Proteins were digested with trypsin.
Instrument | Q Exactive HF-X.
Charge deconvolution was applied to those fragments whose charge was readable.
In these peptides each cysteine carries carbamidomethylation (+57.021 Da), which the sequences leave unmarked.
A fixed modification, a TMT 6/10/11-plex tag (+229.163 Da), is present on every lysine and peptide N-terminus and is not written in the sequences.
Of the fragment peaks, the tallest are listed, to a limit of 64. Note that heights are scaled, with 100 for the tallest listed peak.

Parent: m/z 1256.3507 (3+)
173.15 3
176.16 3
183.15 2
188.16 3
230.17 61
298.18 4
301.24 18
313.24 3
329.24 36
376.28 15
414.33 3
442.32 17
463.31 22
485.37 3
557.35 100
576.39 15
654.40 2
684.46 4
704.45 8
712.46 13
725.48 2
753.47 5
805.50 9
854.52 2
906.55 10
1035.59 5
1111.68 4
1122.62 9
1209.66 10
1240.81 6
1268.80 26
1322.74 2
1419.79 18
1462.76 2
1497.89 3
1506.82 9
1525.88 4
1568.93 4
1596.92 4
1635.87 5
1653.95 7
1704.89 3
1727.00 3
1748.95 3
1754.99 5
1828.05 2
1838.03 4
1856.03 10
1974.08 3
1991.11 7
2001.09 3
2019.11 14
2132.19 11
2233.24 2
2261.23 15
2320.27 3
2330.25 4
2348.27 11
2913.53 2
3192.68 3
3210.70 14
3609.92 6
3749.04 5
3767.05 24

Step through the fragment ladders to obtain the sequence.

The precursor at m/z 1256.3507, charge 3+, has a neutral mass of 3766.030 Da.

y series, reading in from the C-terminus, initial value water plus a proton (19.018):
y1 376.28: +357.26 = K(+229.16)
y2 463.31: +87.03 = S
y3 576.39: +113.08 = L/I
y4 704.45: +128.06 = Q
y5 805.50: +101.05 = T
y6 906.55: +101.05 = T
y7 1035.59: +129.04 = E
y8 1122.62: +87.03 = S
y9 1209.66: +87.04 = S
y10 1322.74: +113.08 = L/I
y11 1419.79: +97.05 = P
y12 1506.82: +87.03 = S
y13 1635.87: +129.05 = E
y14 1748.95: +113.08 = L/I
y? 2913.53: +1164.58 = a gap, not read here
y? 3210.70: +297.17 = a gap, not read here
Intact peptide (MH+) less the final y ion: 556.34 = a gap, not read here

b series, reading in from the N-terminus, initial value a proton (1.007):
b1 329.24: +328.23 = V with the terminal +229.16
b2 442.32: +113.08 = L/I
b3 557.35: +115.03 = D
b4 654.40: +97.05 = P
b5 753.47: +99.07 = V
b6 854.52: +101.05 = T
b8 1268.80: +414.28 = a gap that could be G + K(+229.16)
b10 1525.88: +257.08 = a gap that could be C(+57.02) + P
b11 1596.92: +71.04 = A
b12 1653.95: +57.03 = G
b13 1754.99: +101.04 = T
b14 1856.03: +101.04 = T
b15 2019.11: +163.08 = Y
b16 2132.19: +113.08 = L/I
b17 2261.23: +129.04 = E
b18 2348.27: +87.04 = S

Partial sequence: VLDPVT[414.28][257.08]AGTTYLESPLSSETTQLSK. Read L as L or I.

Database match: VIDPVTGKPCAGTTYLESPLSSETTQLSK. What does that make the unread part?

The gap of 414.28 is GK[+229.1629], calculated 414.279.
The gap of 257.08 is PC[+57.0215], calculated 257.083.
Peptide mass: 3766.032 Da (calculated).

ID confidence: 99%
Assigned peaks:
ion	m/z
b3	557.35
intact tag	230.17
b1	329.24
b8	1268.80
precursor	3767.05
y2	463.31
a1	301.24
y11	1419.79
b2	442.32
y1	376.28
y3	576.39
b17	2261.23
b15	2019.11
y26	3210.70
internal PVTGK	712.46
b18	2348.27
b16	2132.19
y6	906.55
y9	1209.66
b14	1856.03
y12	1506.82
y5	805.50
y8	1122.62
y4	704.45
b12	1653.95
a15	1991.11
a8	1240.81
b5	753.47
y7	1035.59
b13	1754.99
y13	1635.87
b14-H2O	1838.03
b10	1525.88
b11	1596.92
internal PVT	298.18
a11	1568.93
b18-H2O	2330.25
a2	414.33
y26-H2O	3192.68
a13	1727.00
a18	2320.27
b15-H2O	2001.09
y14	1748.95
a10	1497.89
a5	725.48
a14	1828.05
b4	654.40
a17	2233.24
b6	854.52
y10	1322.74
y23	2913.53